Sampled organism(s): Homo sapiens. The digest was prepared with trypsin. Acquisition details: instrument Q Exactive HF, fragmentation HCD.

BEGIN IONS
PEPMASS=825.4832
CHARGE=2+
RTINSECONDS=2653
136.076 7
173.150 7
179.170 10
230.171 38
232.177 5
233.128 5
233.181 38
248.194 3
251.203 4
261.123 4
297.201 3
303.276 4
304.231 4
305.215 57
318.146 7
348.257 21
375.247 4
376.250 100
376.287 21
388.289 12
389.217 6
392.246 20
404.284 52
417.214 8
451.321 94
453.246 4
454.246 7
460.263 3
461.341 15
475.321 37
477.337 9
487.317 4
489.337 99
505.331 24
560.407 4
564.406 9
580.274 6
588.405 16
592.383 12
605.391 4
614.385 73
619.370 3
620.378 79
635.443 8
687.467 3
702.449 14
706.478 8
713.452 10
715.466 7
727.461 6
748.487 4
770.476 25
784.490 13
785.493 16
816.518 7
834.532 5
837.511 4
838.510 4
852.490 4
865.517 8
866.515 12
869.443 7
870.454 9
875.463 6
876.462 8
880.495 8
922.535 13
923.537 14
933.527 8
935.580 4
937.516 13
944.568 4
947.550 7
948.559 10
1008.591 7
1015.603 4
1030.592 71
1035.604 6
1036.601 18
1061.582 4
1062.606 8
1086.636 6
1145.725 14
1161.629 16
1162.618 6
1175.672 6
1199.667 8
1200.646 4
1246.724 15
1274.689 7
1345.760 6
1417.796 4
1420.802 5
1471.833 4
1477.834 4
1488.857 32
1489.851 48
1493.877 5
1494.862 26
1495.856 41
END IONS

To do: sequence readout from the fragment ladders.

The precursor sits at m/z 825.4832 with charge 2+, so the neutral mass is 1648.952 Da.

y-ion ladder, read starting at the C-terminus, from H2O plus a proton (19.018):
y1 451.321: +432.303 = K(+304.21)
y2 614.385: +163.064 = Y
y3 713.452: +99.067 = V
y4 770.476: +57.024 = G
y6 1030.592: +260.116 = a gap (could be L/I + M(+15.99), or P + Y, in either order)
y7 1161.629: +131.037 = M
From the end of the y ladder to the whole peptide (MH+): 488.33 = a gap (could be A + L/I, after taking off the terminal +304.21, in either order)

With a proton (1.007) as the starting point, the b ladder from the N-terminus reads:
b1 376.250: +375.243 = A with the terminal +304.21
b2 489.337: +113.087 = L/I
b3 620.378: +131.041 = M
b5 880.495: +260.117 = a gap (could be L/I + M(+15.99), or P + Y, in either order)
b6 937.516: +57.021 = G
The last b ion falls 694.43 short of MH+ minus water, which corresponds to a stretch of undetermined residues

These singly charged ions give only part of the sequence: [TMTpro]-ALM[260.117 Da]GVYK[TMTpro]. Any L could be I.

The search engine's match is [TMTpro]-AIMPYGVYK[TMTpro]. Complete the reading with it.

The gap of 260.117 is PY, calculated 260.116.
The peptide's calculated mass is 1648.951 Da.

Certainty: confident
Assigned peaks: y(1) = 451.321, y(2) = 614.385, y(3) = 713.452, y(4) = 770.476, y(6) = 1030.592, y(7) = 1161.629, b(1) = 376.250, b(2) = 489.337, b(3) = 620.378, b(5) = 880.495, b(6) = 937.516, a(1) = 348.257, a(2) = 461.341, a(3) = 592.383, internal PY-CO = 233.128, internal PY = 261.123, internal PYG = 318.146, internal PYGV = 417.214, internal PYGVY = 580.274, immonium Y = 136.076, intact tag = 305.215